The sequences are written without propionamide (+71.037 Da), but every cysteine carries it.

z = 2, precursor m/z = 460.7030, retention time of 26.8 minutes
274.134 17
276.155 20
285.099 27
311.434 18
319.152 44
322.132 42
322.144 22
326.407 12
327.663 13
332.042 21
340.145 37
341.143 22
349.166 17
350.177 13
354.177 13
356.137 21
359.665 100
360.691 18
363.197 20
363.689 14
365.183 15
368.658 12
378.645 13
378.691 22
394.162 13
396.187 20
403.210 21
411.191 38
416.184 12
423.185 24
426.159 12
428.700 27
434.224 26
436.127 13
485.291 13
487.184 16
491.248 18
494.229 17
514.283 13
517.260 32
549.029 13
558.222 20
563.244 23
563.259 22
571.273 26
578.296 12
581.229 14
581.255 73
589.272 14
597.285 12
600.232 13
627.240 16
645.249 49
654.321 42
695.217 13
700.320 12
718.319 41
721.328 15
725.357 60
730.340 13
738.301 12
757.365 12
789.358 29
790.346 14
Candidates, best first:
1. MAHM(+15.99)ASKE (0.99)
Chemical formula: C36H61N11O13S2
Theoretical neutral mass: 919.3892 Da
Intensity explained: 50%
Labelled peaks:
276.155,y2
322.132,b3-H2O
327.663,y6-CH4SO++
340.145,b3
356.137,int(AHM(+15.99))
359.665,y6++
423.185,b4-CH4SO
428.700,prec-CH4SO++
434.224,y4
487.184,b4
517.260,y5-CH4SO
558.222,b5
563.244,y5-H2O
581.255,y5
627.240,b6-H2O
645.249,b6
654.321,y6-CH4SO
700.320,y6-H2O
718.319,y6
725.357,y7-CH4SO
789.358,y7

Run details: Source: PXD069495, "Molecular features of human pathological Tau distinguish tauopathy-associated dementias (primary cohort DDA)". Organism(s): Homo sapiens. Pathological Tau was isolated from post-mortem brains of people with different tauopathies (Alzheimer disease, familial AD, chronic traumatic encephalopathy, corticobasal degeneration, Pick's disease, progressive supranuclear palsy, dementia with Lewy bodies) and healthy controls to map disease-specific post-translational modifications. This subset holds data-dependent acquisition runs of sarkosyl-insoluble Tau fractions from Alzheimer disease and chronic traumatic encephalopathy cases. The sample: material: cerebral cortex; clinical group: Alzheimer disease; extract: sarkosyl-insoluble fraction. Proteins were subjected to digestion with trypsin. The instrument in this experiment was timsTOF Pro.